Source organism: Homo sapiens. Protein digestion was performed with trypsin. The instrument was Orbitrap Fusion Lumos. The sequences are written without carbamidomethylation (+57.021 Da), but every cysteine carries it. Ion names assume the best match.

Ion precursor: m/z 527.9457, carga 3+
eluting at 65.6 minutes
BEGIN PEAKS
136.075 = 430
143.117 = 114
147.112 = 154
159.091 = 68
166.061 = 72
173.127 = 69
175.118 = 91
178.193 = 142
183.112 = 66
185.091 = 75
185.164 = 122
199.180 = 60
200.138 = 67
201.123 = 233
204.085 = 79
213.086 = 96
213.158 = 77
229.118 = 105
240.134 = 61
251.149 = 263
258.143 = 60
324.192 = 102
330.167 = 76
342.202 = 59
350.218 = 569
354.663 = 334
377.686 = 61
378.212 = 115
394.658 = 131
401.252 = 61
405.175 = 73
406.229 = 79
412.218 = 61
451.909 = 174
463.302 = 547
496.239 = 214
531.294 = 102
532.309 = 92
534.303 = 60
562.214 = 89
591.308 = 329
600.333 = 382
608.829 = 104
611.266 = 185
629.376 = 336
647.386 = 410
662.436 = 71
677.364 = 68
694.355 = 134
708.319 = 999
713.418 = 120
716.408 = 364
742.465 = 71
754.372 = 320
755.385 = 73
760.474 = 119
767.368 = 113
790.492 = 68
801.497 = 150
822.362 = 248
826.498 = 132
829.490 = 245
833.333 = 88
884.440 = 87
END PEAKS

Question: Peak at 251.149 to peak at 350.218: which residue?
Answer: gap=99.069; residue=valine (V); residue mass=99.068

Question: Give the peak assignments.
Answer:
147.112  y1
496.239  y4
611.266  y5
708.319  y6
354.663  y6 2+
822.362  y7
251.149  b2
350.218  b3
463.302  b4
647.386  b6
760.474  b7
258.143  y2-H2O
629.376  b6-H2O
742.465  b7-H2O
173.127  SL-CO internal
183.112  SL-H2O internal
185.091  PS internal
185.164  VL-CO internal
201.123  SL internal
213.086  PD internal
213.158  VL internal
412.218  PSLN internal
562.214  PDGYE internal
136.075  Y immonium

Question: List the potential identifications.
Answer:
- IHVLPSLNPDGYEK - 0.99
Apparently also in the isolation window: EVLLPEVGAK/2 at m/z 527.81, with b2 229.118, b3 342.202, y6 600.333, y7 713.418, y8 826.498